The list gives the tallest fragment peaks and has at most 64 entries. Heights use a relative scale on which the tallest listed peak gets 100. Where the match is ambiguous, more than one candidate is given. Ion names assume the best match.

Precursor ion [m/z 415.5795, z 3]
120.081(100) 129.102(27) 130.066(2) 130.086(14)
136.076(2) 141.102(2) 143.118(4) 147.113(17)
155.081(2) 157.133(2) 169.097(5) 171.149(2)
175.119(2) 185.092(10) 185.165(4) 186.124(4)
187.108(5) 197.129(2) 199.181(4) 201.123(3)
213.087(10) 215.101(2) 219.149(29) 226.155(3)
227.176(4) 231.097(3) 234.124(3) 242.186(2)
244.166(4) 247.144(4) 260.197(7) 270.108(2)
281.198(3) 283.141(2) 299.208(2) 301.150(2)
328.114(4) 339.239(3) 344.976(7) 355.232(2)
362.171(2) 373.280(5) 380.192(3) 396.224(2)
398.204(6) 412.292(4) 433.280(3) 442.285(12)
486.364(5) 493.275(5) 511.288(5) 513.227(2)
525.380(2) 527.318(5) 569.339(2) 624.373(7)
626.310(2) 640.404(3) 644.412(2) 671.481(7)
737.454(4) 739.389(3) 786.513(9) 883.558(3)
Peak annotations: 147.113 (y1 +K) | 260.197 (y2 +I) | 373.280 (y3 +L) | 486.364 (y4 +I) | 671.481 (y6 +GK) | 786.513 (y7 +D) | 883.558 (y8 +P) | 442.285 (y8++) | 247.144 (b2 +FV) | 362.171 (b3 +D) | 493.275 (b9++) | 129.102 (y1-H2O) | 130.086 (y1-NH3) | 242.186 (y2-H2O) | 433.280 (y8-H2O++) | 219.149 (a2) | 185.092 (int DP-CO) | 186.124 (int GK) | 187.108 (int VD-CO) | 199.181 (int IL-CO) | 213.087 (int DP) | 215.101 (int VD) | 227.176 (int IL) | 270.108 (int PDG) | 299.208 (int GKI) | 301.150 (int DGK) | 328.114 (int DPD) | 398.204 (int PDGK) | 412.292 (int GKIL) | 511.288 (int PDGKI) | 624.373 (int PDGKIL) | 120.081 (imm. F)
Proposed peptides:
  FVDPDGKILIK: very high, 99%
Molecular formula: C59H97N13O16
Explained intensity: 77%
Bonds covered: 8 of 10
Precursor neutral mass: 1243.717 Da

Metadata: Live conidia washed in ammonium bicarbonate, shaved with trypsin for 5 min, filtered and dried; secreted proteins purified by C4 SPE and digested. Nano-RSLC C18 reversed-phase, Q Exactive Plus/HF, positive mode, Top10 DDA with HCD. The proteins were cleaved with trypsin.